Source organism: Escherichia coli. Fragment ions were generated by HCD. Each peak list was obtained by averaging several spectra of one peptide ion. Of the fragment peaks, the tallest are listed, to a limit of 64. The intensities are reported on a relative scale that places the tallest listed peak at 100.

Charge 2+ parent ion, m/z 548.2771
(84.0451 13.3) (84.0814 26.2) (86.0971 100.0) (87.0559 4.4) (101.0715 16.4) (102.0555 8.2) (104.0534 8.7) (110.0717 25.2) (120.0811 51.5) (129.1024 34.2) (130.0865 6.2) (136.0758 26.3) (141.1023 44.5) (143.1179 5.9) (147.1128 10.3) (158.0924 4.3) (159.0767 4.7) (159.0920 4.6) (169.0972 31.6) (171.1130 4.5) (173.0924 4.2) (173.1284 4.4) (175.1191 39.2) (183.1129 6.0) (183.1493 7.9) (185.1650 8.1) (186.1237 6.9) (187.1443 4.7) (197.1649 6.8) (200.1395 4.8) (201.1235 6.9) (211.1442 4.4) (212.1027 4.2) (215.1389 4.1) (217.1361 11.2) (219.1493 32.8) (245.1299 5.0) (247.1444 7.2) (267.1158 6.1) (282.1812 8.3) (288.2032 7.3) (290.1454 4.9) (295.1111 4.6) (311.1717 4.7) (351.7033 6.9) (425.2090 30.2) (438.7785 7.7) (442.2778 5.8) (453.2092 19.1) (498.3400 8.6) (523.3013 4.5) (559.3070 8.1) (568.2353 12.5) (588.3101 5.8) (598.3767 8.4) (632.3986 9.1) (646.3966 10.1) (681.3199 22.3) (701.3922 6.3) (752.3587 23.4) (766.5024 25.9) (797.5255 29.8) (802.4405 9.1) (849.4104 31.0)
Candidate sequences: {"VFPAIDYN[Deamidated]R": "99%"}
Modifications: deamidation on N8; Calculated mass: 1094.5397 Da; Backbone bonds with an ion: 7 of 8; Residues whose order the peaks leave open: V1-F2
Marked peaks: 86.0971 -> L/I immonium, 120.0811 -> F immonium, 136.0758 -> Y immonium, 141.1023 -> internal PA-CO, 158.0924 -> y1-NH3, 169.0972 -> internal PA, 175.1191 -> y1, 217.1361 -> internal FP-CO, 219.1493 -> a2, 245.1299 -> internal FP, 247.1444 -> b2, 282.1812 -> internal PAI, 290.1454 -> y2, 425.2090 -> y7^2+, 453.2092 -> y3, 568.2353 -> y4, 681.3199 -> y5, 752.3587 -> y6, 849.4104 -> y7